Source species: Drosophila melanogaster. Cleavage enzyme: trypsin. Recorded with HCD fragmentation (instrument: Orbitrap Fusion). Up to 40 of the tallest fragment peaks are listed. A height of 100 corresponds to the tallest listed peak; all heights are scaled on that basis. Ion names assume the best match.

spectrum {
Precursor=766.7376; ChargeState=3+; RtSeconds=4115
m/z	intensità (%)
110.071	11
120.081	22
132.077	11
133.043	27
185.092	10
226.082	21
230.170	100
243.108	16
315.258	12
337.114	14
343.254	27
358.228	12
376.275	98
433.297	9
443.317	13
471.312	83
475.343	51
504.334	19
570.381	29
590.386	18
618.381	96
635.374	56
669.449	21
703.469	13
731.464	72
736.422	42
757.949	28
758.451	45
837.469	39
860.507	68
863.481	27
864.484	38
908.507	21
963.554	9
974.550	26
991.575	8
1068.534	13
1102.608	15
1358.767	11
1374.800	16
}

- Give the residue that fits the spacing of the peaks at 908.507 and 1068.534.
  Subtraction gives 160.027, which matches the residue mass of cysteine (C) with carbamidomethylation (160.031).

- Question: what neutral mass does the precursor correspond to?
  2297.191 Da [(m/z − 1.00728) × 3].

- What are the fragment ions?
  230.17 -> whole tag, 376.28 -> y1, 618.38 -> b3, 471.31 -> b2, 731.46 -> b4, 860.51 -> b5, 635.37 -> y3, 475.34 -> y2, 736.42 -> y4, 837.47 -> y5, 343.25 -> b1, 133.04 -> imm. C(cam), 974.55 -> b6, 120.08 -> imm. F, 908.51 -> y6, 590.39 -> a3, 243.11 -> NQ internal, 1102.61 -> b7, 1068.53 -> y7, 703.47 -> a4, 443.32 -> a2, 315.26 -> a1

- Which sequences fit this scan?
  [+229.1629]-IQFLENQQC[+57.0215]ATTC[+57.0215]VK[+229.1629]
Match confidence: high, 99%

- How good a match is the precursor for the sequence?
  Theoretical m/z 766.7377; mass error -0.2 ppm.

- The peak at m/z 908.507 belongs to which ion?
  The annotation at m/z 908.507 is y6, which stands for the last 6 residues (ATTCVK), charge 1+.

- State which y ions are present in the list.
  y1, y2, y3, y4, y5, y6 and y7.

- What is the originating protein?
  Transmembrane 9 superfamily member (TM9SF2, Q9VIK1), residues 101 to 115.